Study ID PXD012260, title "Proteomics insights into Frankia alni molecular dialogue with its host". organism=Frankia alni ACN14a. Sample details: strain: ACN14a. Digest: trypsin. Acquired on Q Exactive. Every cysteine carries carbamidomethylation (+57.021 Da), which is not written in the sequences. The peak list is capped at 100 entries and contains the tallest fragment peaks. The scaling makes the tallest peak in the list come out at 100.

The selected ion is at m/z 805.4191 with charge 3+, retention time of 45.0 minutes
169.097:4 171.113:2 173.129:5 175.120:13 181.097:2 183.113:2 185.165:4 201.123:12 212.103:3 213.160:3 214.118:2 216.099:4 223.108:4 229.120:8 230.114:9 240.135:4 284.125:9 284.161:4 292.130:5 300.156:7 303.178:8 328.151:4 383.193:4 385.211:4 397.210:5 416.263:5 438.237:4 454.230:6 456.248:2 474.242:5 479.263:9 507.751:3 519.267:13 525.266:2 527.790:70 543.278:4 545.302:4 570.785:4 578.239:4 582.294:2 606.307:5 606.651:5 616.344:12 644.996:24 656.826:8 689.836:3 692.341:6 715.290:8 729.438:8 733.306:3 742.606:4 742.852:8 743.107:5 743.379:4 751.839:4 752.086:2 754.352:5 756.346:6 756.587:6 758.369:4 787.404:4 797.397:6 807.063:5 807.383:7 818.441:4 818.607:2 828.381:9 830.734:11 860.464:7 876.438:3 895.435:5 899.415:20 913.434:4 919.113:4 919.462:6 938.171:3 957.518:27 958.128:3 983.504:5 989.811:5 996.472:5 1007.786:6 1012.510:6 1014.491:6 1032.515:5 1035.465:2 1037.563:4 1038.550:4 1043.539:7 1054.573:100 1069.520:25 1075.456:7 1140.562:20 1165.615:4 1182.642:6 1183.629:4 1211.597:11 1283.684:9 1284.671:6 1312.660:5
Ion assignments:
175.120  y1+ +R
416.263  y4+ +AAV
545.302  y5+ +E
616.344  y6+ +A
729.438  y7+ +I
860.464  y8+ +M
957.518  y9+ +P
479.263  y9++
1054.573  y10+ +P
527.790  y10++
1182.642  y11+ +Q
1283.684  y12+ +T
201.123  b2+ +VT
787.404  b9+
1032.515  b12+ +STG
300.156  y6-NH3++
1037.563  y10-NH3+
519.267  y10-NH3++
1165.615  y11-NH3+
183.113  b2-H2O+
284.161  b3-H2O+
385.211  b4-H2O+
456.248  b5-H2O+
1014.491  b12-H2O+
173.129  a2+
171.113  internal AV
212.103  internal TQ-H2O
216.099  internal QS
230.114  internal TQ
Possible sequences:
1. VTTTAGGAQSTGVTQPPMIAEAAVR | 0.99
Mods: none
Molecular formula: C101H172N30O36S
Precursor error: +3.5 ppm
Bond coverage: 13 of 24
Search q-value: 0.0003
Protein match: Mannosylglycerate hydrolase MGH1-like glycoside hydrolase domain-containing protein (FRAAL5698, Q0RDY6)
Location: 112-136